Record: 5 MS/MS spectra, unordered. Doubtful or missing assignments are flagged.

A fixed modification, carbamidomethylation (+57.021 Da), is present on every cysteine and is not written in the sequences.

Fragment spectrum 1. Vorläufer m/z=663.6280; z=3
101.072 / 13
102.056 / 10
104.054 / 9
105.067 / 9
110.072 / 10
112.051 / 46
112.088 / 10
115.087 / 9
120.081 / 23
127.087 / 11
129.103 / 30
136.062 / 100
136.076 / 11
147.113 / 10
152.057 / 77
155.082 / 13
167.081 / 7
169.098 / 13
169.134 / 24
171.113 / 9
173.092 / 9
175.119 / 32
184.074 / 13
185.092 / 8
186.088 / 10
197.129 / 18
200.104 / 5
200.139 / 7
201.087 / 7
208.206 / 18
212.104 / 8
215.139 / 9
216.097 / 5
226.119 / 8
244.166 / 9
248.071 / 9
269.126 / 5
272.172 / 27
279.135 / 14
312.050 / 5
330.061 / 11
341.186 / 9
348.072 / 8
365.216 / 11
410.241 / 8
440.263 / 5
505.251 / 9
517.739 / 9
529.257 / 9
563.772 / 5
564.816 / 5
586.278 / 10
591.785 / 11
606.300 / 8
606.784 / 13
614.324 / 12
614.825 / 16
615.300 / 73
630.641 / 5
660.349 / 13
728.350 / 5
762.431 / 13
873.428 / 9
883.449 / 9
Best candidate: SCLTSSSITAT(+79.97)AAAGPCPR isolated at M+1 15%; or SCLTSSSIT(+79.97)ATAAAGPCPR isolated at M+1 10%; or SCLTS(+79.97)SSITATAAAGPCPR isolated at M+1 10%; or SCLT(+79.97)SSSITATAAAGPCPR isolated at M+1 10%
What each peak is, assuming the first:
101.072 / 13 <unassigned>
102.056 / 10 <unassigned>
104.054 / 9 <unassigned>
105.067 / 9 <unassigned>
110.072 / 10 <unassigned>
112.051 / 46 <unassigned>
112.088 / 10 <imm R-NH3>
115.087 / 9 <unassigned>
120.081 / 23 <unassigned>
127.087 / 11 <unassigned>
129.103 / 30 <unassigned>
136.062 / 100 <unassigned>
136.076 / 11 <unassigned>
147.113 / 10 <unassigned>
152.057 / 77 <unassigned>
155.082 / 13 <unassigned>
167.081 / 7 <unassigned>
169.098 / 13 <unassigned>
169.134 / 24 <unassigned>
171.113 / 9 <unassigned>
173.092 / 9 <unassigned>
175.119 / 32 <y_1>
184.074 / 13 <unassigned>
185.092 / 8 <unassigned>
186.088 / 10 <unassigned>
197.129 / 18 <unassigned>
200.104 / 5 <unassigned>
200.139 / 7 <unassigned>
201.087 / 7 <unassigned>
208.206 / 18 <unassigned>
212.104 / 8 <unassigned>
215.139 / 9 <unassigned>
216.097 / 5 <unassigned>
226.119 / 8 <unassigned>
244.166 / 9 <unassigned>
248.071 / 9 <b_2>
269.126 / 5 <unassigned>
272.172 / 27 <y_2>
279.135 / 14 <unassigned>
312.050 / 5 <unassigned>
330.061 / 11 <unassigned>
341.186 / 9 <unassigned>
348.072 / 8 <unassigned>
365.216 / 11 <unassigned>
410.241 / 8 <unassigned>
440.263 / 5 <unassigned>
505.251 / 9 <unassigned>
517.739 / 9 <unassigned>
529.257 / 9 <y_4>
563.772 / 5 <unassigned>
564.816 / 5 <unassigned>
586.278 / 10 <y_5>
591.785 / 11 <unassigned>
606.300 / 8 <unassigned>
606.784 / 13 <unassigned>
614.324 / 12 <unassigned>
614.825 / 16 <unassigned>
615.300 / 73 <unassigned>
630.641 / 5 <precursor-H3PO4(3+)>
660.349 / 13 <unassigned>
728.350 / 5 <y_7>
762.431 / 13 <unassigned>
873.428 / 9 <unassigned>
883.449 / 9 <unassigned>

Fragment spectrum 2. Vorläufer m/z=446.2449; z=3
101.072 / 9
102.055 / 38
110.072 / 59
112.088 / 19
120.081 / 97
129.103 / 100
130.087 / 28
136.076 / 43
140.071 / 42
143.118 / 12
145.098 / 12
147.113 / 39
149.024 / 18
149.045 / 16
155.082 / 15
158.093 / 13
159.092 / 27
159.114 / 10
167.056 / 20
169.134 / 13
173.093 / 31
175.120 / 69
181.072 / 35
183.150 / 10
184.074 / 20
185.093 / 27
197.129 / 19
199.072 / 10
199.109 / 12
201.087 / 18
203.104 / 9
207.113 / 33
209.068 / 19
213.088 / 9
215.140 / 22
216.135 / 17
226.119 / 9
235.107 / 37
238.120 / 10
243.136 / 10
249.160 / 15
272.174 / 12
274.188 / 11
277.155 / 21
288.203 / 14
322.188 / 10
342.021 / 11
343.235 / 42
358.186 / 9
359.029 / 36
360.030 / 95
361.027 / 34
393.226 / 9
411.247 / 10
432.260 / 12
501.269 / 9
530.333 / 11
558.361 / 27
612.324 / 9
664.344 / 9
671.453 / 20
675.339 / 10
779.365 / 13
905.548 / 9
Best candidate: ETAESFLSKPVK isolated at M+1 90%
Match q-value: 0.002
What each peak is:
101.072 / 9 <unassigned>
102.055 / 38 <a_1>
110.072 / 59 <unassigned>
112.088 / 19 <unassigned>
120.081 / 97 <imm F>
129.103 / 100 <y_1-H2O>
130.087 / 28 <y_1-NH3>
136.076 / 43 <unassigned>
140.071 / 42 <unassigned>
143.118 / 12 <unassigned>
145.098 / 12 <unassigned>
147.113 / 39 <y_1>
149.024 / 18 <unassigned>
149.045 / 16 <unassigned>
155.082 / 15 <unassigned>
158.093 / 13 <unassigned>
159.092 / 27 <unassigned>
159.114 / 10 <unassigned>
167.056 / 20 <unassigned>
169.134 / 13 <unassigned>
173.093 / 31 <unassigned>
175.120 / 69 <unassigned>
181.072 / 35 <unassigned>
183.150 / 10 <unassigned>
184.074 / 20 <unassigned>
185.093 / 27 <unassigned>
197.129 / 19 <unassigned>
199.072 / 10 <unassigned>
199.109 / 12 <unassigned>
201.087 / 18 <unassigned>
203.104 / 9 <a_2>
207.113 / 33 <unassigned>
209.068 / 19 <unassigned>
213.088 / 9 <b_2-H2O>
215.140 / 22 <unassigned>
216.135 / 17 <unassigned>
226.119 / 9 <unassigned>
235.107 / 37 <unassigned>
238.120 / 10 <unassigned>
243.136 / 10 <unassigned>
249.160 / 15 <unassigned>
272.174 / 12 <unassigned>
274.188 / 11 <unassigned>
277.155 / 21 <unassigned>
288.203 / 14 <unassigned>
322.188 / 10 <unassigned>
342.021 / 11 <unassigned>
343.235 / 42 <y_3>
358.186 / 9 <unassigned>
359.029 / 36 <unassigned>
360.030 / 95 <unassigned>
361.027 / 34 <unassigned>
393.226 / 9 <unassigned>
411.247 / 10 <unassigned>
432.260 / 12 <unassigned>
501.269 / 9 <unassigned>
530.333 / 11 <unassigned>
558.361 / 27 <y_5>
612.324 / 9 <unassigned>
664.344 / 9 <unassigned>
671.453 / 20 <y_6>
675.339 / 10 <unassigned>
779.365 / 13 <unassigned>
905.548 / 9 <y_8>

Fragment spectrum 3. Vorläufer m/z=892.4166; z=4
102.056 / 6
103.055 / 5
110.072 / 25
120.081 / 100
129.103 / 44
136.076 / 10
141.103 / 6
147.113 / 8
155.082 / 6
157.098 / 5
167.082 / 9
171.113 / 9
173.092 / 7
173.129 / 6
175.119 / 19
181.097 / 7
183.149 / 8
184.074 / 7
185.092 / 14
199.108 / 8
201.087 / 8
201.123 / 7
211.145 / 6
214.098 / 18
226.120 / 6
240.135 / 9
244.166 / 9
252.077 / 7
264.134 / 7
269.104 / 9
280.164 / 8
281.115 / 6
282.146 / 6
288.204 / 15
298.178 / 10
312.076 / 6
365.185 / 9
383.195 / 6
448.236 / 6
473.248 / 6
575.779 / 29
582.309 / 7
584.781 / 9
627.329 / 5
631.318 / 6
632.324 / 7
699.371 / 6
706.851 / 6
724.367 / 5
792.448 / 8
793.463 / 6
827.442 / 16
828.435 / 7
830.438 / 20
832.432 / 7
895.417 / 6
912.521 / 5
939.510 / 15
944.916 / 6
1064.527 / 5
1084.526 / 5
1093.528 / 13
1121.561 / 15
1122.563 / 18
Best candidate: KLNIDDSHSGTIPSIVFDDSEGRSS(+79.97)PVGTPNSR isolated at M+2 50%; or KLNIDDSHSGTIPSIVFDDS(+79.97)EGRSSPVGTPNSR isolated at M+2 15%; or KLNIDDSHSGTIPSIVFDDSEGRS(+79.97)SPVGTPNSR isolated at M+2 10%
What each peak is, assuming the first:
102.056 / 6 <imm E>
103.055 / 5 <unassigned>
110.072 / 25 <imm H>
120.081 / 100 <imm F>
129.103 / 44 <unassigned>
136.076 / 10 <unassigned>
141.103 / 6 <unassigned>
147.113 / 8 <unassigned>
155.082 / 6 <unassigned>
157.098 / 5 <unassigned>
167.082 / 9 <unassigned>
171.113 / 9 <unassigned>
173.092 / 7 <unassigned>
173.129 / 6 <unassigned>
175.119 / 19 <y_1>
181.097 / 7 <unassigned>
183.149 / 8 <unassigned>
184.074 / 7 <unassigned>
185.092 / 14 <unassigned>
199.108 / 8 <unassigned>
201.087 / 8 <unassigned>
201.123 / 7 <unassigned>
211.145 / 6 <unassigned>
214.098 / 18 <unassigned>
226.120 / 6 <unassigned>
240.135 / 9 <unassigned>
244.166 / 9 <unassigned>
252.077 / 7 <unassigned>
264.134 / 7 <unassigned>
269.104 / 9 <unassigned>
280.164 / 8 <internal IPS-H2O>
281.115 / 6 <unassigned>
282.146 / 6 <unassigned>
288.204 / 15 <unassigned>
298.178 / 10 <internal IPS>
312.076 / 6 <unassigned>
365.185 / 9 <unassigned>
383.195 / 6 <unassigned>
448.236 / 6 <unassigned>
473.248 / 6 <y_4>
575.779 / 29 <b_11-H2O(2+)>
582.309 / 7 <unassigned>
584.781 / 9 <b_11(2+)>
627.329 / 5 <unassigned>
631.318 / 6 <y_6>
632.324 / 7 <b_12-H2O(2+)>
699.371 / 6 <b_6>
706.851 / 6 <y_14-H3PO4(2+)>
724.367 / 5 <b_14-H2O(2+)>
792.448 / 8 <unassigned>
793.463 / 6 <unassigned>
827.442 / 16 <y_8>
828.435 / 7 <unassigned>
830.438 / 20 <b_16-H2O(2+)>
832.432 / 7 <unassigned>
895.417 / 6 <y_17-H3PO4(2+)>
912.521 / 5 <unassigned>
939.510 / 15 <unassigned>
944.916 / 6 <unassigned>
1064.527 / 5 <unassigned>
1084.526 / 5 <unassigned>
1093.528 / 13 <y_21-H3PO4(2+)>
1121.561 / 15 <unassigned>
1122.563 / 18 <unassigned>

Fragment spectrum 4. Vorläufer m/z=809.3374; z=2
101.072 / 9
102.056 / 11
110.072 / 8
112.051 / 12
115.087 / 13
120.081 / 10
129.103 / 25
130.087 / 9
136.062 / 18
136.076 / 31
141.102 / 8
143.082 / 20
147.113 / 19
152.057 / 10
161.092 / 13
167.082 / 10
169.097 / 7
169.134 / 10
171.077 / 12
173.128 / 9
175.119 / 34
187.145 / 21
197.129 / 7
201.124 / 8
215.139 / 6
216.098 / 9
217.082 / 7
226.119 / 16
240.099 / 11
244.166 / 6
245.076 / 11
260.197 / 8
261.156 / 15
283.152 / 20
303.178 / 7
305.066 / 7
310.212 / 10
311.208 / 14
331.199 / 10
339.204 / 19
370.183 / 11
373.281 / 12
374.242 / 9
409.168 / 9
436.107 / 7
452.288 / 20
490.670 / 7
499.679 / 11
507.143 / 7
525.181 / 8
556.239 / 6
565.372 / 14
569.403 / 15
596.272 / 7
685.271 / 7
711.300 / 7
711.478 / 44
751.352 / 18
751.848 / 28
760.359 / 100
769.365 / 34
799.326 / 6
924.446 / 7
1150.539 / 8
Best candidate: S(+79.97)HMAFENTSTSIAAA 90%
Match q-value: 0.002
Termini: one end was not made by the enzyme
What each peak is:
101.072 / 9 <unassigned>
102.056 / 11 <imm E>
110.072 / 8 <imm H>
112.051 / 12 <unassigned>
115.087 / 13 <unassigned>
120.081 / 10 <imm F>
129.103 / 25 <unassigned>
130.087 / 9 <unassigned>
136.062 / 18 <unassigned>
136.076 / 31 <unassigned>
141.102 / 8 <unassigned>
143.082 / 20 <y_2-H2O>
147.113 / 19 <unassigned>
152.057 / 10 <unassigned>
161.092 / 13 <y_2>
167.082 / 10 <unassigned>
169.097 / 7 <unassigned>
169.134 / 10 <unassigned>
171.077 / 12 <unassigned>
173.128 / 9 <unassigned>
175.119 / 34 <unassigned>
187.145 / 21 <unassigned>
197.129 / 7 <unassigned>
201.124 / 8 <unassigned>
215.139 / 6 <unassigned>
216.098 / 9 <unassigned>
217.082 / 7 <unassigned>
226.119 / 16 <unassigned>
240.099 / 11 <unassigned>
244.166 / 6 <unassigned>
245.076 / 11 <unassigned>
260.197 / 8 <unassigned>
261.156 / 15 <unassigned>
283.152 / 20 <unassigned>
303.178 / 7 <unassigned>
305.066 / 7 <b_2>
310.212 / 10 <unassigned>
311.208 / 14 <unassigned>
331.199 / 10 <unassigned>
339.204 / 19 <unassigned>
370.183 / 11 <unassigned>
373.281 / 12 <unassigned>
374.242 / 9 <unassigned>
409.168 / 9 <b_4-H3PO4>
436.107 / 7 <b_3>
452.288 / 20 <unassigned>
490.670 / 7 <b_8-H2O(2+)>
499.679 / 11 <b_8(2+)>
507.143 / 7 <b_4>
525.181 / 8 <unassigned>
556.239 / 6 <b_5-H3PO4>
565.372 / 14 <unassigned>
569.403 / 15 <unassigned>
596.272 / 7 <unassigned>
685.271 / 7 <b_6-H3PO4>
711.300 / 7 <unassigned>
711.478 / 44 <unassigned>
751.352 / 18 <unassigned>
751.848 / 28 <unassigned>
760.359 / 100 <precursor-H3PO4(2+)>
769.365 / 34 <unassigned>
799.326 / 6 <b_7-H3PO4>
924.446 / 7 <unassigned>
1150.539 / 8 <unassigned>

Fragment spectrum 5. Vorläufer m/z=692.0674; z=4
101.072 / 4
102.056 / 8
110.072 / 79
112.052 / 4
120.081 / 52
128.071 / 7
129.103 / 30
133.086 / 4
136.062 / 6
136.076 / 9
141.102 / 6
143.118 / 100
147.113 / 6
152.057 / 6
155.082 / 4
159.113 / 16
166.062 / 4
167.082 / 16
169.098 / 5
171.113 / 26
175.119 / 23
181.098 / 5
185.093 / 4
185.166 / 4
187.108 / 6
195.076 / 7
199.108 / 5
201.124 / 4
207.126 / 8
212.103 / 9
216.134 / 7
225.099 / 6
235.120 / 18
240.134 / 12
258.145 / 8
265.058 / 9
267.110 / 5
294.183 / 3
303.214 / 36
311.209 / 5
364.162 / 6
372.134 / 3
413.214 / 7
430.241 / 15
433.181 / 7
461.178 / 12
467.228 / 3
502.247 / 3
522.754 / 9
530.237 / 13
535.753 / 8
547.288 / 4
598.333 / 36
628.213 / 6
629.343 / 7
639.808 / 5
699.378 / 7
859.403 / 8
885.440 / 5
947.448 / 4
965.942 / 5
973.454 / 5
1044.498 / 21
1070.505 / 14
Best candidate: GLSVFS(+79.97)KQSEDEVPHPGVEDEDKR isolated at M+1 50%; or GLSVFSKQS(+79.97)EDEVPHPGVEDEDKR isolated at M+1 35%; or GLS(+79.97)VFSKQSEDEVPHPGVEDEDKR isolated at M+1 5%
What each peak is, assuming the first:
101.072 / 4 <imm Q>
102.056 / 8 <imm E>
110.072 / 79 <imm H>
112.052 / 4 <unassigned>
120.081 / 52 <imm F>
128.071 / 7 <unassigned>
129.103 / 30 <unassigned>
133.086 / 4 <unassigned>
136.062 / 6 <unassigned>
136.076 / 9 <unassigned>
141.102 / 6 <unassigned>
143.118 / 100 <a_2>
147.113 / 6 <unassigned>
152.057 / 6 <unassigned>
155.082 / 4 <internal PG>
159.113 / 16 <internal SV-CO>
166.062 / 4 <unassigned>
167.082 / 16 <unassigned>
169.098 / 5 <internal SV-H2O>
171.113 / 26 <b_2>
175.119 / 23 <y_1>
181.098 / 5 <unassigned>
185.093 / 4 <unassigned>
185.166 / 4 <unassigned>
187.108 / 6 <internal SV>
195.076 / 7 <unassigned>
199.108 / 5 <unassigned>
201.124 / 4 <internal LS>
207.126 / 8 <internal PH-CO>
212.103 / 9 <unassigned>
216.134 / 7 <unassigned>
225.099 / 6 <unassigned>
235.120 / 18 <internal PH>
240.134 / 12 <b_3-H2O>
258.145 / 8 <b_3>
265.058 / 9 <unassigned>
267.110 / 5 <unassigned>
294.183 / 3 <unassigned>
303.214 / 36 <y_2>
311.209 / 5 <unassigned>
364.162 / 6 <unassigned>
372.134 / 3 <unassigned>
413.214 / 7 <unassigned>
430.241 / 15 <unassigned>
433.181 / 7 <unassigned>
461.178 / 12 <unassigned>
467.228 / 3 <unassigned>
502.247 / 3 <unassigned>
522.754 / 9 <y_9(2+)>
530.237 / 13 <unassigned>
535.753 / 8 <unassigned>
547.288 / 4 <y_4>
598.333 / 36 <unassigned>
628.213 / 6 <unassigned>
629.343 / 7 <unassigned>
639.808 / 5 <y_11(2+)>
699.378 / 7 <unassigned>
859.403 / 8 <unassigned>
885.440 / 5 <unassigned>
947.448 / 4 <y_8>
965.942 / 5 <unassigned>
973.454 / 5 <unassigned>
1044.498 / 21 <y_9>
1070.505 / 14 <unassigned>

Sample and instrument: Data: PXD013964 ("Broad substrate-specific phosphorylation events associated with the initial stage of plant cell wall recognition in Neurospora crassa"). This sample is of Neurospora crassa origin. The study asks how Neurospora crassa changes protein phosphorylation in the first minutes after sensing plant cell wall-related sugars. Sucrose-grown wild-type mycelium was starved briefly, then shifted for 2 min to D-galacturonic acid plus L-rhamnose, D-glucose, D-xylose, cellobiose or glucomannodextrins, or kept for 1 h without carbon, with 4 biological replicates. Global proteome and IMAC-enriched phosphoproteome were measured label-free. Mycelia lysed, reduced, alkylated, trypsin digested, C18 desalted; 200 µg peptides enriched for phosphopeptides by Fe3+-NTA IMAC; label-free LC-MS/MS on Q Exactive (HF) for global and phospho-proteome. Peptides were generated by digestion with trypsin.